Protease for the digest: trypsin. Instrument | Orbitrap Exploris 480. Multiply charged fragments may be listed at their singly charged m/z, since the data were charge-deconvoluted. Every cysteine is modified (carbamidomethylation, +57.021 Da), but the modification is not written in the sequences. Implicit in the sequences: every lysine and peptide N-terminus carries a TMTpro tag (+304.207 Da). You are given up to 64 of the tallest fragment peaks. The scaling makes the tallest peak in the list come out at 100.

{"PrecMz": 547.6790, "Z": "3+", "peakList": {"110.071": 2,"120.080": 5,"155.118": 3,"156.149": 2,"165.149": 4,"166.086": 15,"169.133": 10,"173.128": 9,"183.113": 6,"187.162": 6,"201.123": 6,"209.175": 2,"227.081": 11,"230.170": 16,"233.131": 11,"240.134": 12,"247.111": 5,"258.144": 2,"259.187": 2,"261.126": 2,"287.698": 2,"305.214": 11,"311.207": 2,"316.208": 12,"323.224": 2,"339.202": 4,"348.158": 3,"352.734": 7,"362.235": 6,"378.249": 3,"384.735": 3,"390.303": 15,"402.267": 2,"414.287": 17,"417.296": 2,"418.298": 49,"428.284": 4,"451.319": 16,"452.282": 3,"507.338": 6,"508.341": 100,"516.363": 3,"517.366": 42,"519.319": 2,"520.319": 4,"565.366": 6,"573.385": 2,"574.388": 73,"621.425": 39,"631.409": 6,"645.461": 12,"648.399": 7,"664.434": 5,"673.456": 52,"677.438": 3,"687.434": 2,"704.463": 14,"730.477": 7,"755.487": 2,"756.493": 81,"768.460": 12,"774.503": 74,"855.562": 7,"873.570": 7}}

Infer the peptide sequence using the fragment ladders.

Neutral precursor mass: 1640.015 Da, from m/z 547.6790 at charge 3+.

Reading the y ions from the C-terminus, with water plus a proton (19.018) as the start:
y1 451.319: +432.301 = K(+304.21)
y2 508.341: +57.022 = G
y3 621.425: +113.084 = L/I
y4 768.460: +147.035 = M(+15.99)
From the final y ion to the whole peptide (MH+): 872.56 = a gap, not read here

b ions in order from the N-terminus, measured from a proton (1.007):
b1 418.298: +417.291 = L/I with the terminal +304.21
b2 517.366: +99.068 = V
b3 574.388: +57.022 = G
b4 673.456: +99.068 = V
b5 774.503: +101.047 = T
b6 873.570: +99.067 = V

Result: IVGVTVM(ox)LGK, 1640.019 Da (calculated). The mass differences alone cannot distinguish L from I.

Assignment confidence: 99%
Labelled peaks: {"173.128": "internal VT-CO", "183.113": "internal VT-H2O", "201.123": "internal VT", "233.131": "internal M(ox)L-CO", "240.134": "internal GVT-H2O", "247.111": "internal VM(ox)", "258.144": "internal GVT", "261.126": "internal M(ox)L", "305.214": "tag ion", "348.158": "internal TVM(ox)", "352.734": "y4-CH4SO++", "384.735": "y4++", "390.303": "a1", "418.298": "b1", "451.319": "y1", "508.341": "y2", "517.366": "b2", "574.388": "b3", "621.425": "y3", "645.461": "a4", "673.456": "b4", "704.463": "y4-CH4SO", "756.493": "b5-H2O", "768.460": "y4", "774.503": "b5", "855.562": "b6-H2O", "873.570": "b6"}